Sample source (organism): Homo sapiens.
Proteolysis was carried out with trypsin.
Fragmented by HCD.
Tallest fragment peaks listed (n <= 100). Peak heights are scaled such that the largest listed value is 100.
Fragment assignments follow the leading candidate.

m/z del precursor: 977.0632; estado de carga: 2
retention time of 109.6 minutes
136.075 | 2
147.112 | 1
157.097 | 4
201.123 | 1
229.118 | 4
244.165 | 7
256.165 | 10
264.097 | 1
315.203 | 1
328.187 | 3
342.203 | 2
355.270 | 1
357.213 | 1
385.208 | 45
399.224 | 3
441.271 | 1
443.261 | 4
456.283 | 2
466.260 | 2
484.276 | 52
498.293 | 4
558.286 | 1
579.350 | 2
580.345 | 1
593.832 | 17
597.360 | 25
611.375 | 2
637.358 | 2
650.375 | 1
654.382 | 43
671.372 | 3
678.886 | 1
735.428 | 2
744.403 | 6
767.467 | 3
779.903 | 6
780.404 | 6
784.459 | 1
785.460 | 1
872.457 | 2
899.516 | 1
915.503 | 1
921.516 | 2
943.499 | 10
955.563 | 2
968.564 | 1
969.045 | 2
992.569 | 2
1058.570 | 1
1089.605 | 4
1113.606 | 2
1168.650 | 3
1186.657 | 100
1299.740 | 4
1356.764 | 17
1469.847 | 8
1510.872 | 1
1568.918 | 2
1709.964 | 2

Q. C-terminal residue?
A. Lysine (K).

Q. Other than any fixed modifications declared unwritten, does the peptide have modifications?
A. Yes: carbamylation on the N-terminus.

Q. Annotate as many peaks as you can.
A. y1 +K (147.112); y2 +P (244.165); y3 +A (315.203); y4 +Q (443.261); y5 +D (558.286); y6 +L (671.372); y7 +I (784.459); y8 +H (921.516); y10 +PA (1089.605); y11 +P (1186.657); y11 2+ (593.832); y12 +I (1299.740); y12 2+ (650.375); y13 +G (1356.764); y13 2+ (678.886); y14 +L (1469.847); y14 2+ (735.428); y15 +V (1568.918); b1 +[Carbamyl]-I (157.097); b2 +V (256.165); b3 +E (385.208); b4 +V (484.276); b5 +L (597.360); b6 +G (654.382); b7 +I (767.467); b14 (1510.872); b16 +QA (1709.964); y11-H2O (1168.650); b5-H2O (579.350); a3 (357.213); a4 (456.283); int(VE-CO) (201.123); int(VE) (229.118); int(VEV) (328.187); int(EVL) (342.203); int(EVLG) (399.224); int(VEVL) (441.271)

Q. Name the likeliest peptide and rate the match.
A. [Carbamyl]-IVEVLGIPPAHILDQAPK (prob. 0.99)

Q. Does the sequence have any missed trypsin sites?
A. Zero missed sites.